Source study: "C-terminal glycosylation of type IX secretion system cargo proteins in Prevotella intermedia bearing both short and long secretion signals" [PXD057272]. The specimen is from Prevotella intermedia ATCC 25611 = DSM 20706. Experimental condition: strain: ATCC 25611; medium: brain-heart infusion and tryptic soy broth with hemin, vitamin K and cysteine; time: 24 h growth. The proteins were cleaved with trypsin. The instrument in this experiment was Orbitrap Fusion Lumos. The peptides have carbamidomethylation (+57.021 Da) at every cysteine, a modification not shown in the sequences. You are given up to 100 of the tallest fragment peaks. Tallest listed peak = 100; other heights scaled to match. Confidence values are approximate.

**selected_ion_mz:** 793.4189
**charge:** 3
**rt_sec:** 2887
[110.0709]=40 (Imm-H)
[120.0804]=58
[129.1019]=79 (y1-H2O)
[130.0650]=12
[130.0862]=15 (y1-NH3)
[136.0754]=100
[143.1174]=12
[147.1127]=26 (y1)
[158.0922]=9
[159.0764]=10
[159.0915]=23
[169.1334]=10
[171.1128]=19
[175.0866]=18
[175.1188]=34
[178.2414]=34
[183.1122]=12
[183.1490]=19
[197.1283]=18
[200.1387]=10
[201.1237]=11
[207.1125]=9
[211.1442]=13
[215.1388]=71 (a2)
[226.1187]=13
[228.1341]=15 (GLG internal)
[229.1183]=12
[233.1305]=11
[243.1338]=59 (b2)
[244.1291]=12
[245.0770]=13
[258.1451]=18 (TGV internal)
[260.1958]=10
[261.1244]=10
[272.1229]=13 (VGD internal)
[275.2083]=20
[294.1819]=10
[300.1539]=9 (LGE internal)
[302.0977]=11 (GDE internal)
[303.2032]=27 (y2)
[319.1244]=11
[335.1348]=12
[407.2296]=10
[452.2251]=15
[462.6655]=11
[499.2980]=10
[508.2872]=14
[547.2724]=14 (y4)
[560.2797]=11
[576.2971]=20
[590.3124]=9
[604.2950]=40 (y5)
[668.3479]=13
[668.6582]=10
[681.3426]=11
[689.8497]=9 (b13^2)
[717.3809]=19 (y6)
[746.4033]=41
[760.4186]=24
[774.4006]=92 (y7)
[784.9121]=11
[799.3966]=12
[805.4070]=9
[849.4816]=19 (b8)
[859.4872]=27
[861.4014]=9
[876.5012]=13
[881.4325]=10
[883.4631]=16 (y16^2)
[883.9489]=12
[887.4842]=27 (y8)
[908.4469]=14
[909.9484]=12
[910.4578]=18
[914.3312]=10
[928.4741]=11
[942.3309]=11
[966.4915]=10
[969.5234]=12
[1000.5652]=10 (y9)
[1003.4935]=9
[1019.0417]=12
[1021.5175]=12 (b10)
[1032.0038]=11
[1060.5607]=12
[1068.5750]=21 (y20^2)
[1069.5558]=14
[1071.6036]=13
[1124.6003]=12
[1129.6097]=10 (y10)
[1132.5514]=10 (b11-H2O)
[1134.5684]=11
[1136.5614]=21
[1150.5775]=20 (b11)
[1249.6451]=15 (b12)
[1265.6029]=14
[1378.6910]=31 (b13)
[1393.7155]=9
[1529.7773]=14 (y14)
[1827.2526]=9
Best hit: IETGVIHVGDEVELLGLGEDK(fo)K
Confidence: 0.90
Not ruled out: none close
Formula: C104H172N26O37; Bond coverage: 14 of 21; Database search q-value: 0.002; Residues whose order the peaks leave open: I1-E2, T3-I6, H7-V8, G9-D10, E19-D20